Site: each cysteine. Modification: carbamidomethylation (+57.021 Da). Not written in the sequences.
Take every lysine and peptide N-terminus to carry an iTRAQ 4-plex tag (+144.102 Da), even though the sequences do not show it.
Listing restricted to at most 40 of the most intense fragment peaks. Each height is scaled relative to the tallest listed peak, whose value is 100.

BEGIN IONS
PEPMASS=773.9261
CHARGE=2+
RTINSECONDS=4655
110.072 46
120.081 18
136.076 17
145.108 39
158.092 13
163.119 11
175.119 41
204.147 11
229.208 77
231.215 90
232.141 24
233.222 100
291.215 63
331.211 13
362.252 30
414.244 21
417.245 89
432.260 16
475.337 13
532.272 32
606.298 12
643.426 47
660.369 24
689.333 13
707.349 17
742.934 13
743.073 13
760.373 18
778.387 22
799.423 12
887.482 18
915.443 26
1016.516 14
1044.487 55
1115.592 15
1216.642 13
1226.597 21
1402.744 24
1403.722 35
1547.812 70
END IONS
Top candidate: SVTVEILEN(deam)LER
Assignment confidence: 0.99
PTMs: deamidation on N9; Theoretical neutral mass: 1545.8372 Da; Mass error: +0.3 ppm; Bond coverage: 7 of 11; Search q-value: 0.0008; Source protein: Trigger factor (tig, Q5F915)
Assigned peaks: {"whole tag": 145.108, "y1-NH3+": 158.092, "y1+": 175.119, "a1+": 204.147, "b1+": 232.141, "b2+": 331.211, "b3-H2O+": 414.244, "y3+": 417.245, "b3+": 432.260, "y4+": 532.272, "b5+": 660.369, "y7+": 887.482, "y9+": 1115.592, "y10+": 1216.642}

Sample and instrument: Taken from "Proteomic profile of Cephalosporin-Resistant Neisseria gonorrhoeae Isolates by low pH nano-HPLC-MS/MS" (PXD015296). Species: Neisseria gonorrhoeae. Protease for the digest: trypsin. Mass spectrometer used: Q Exactive.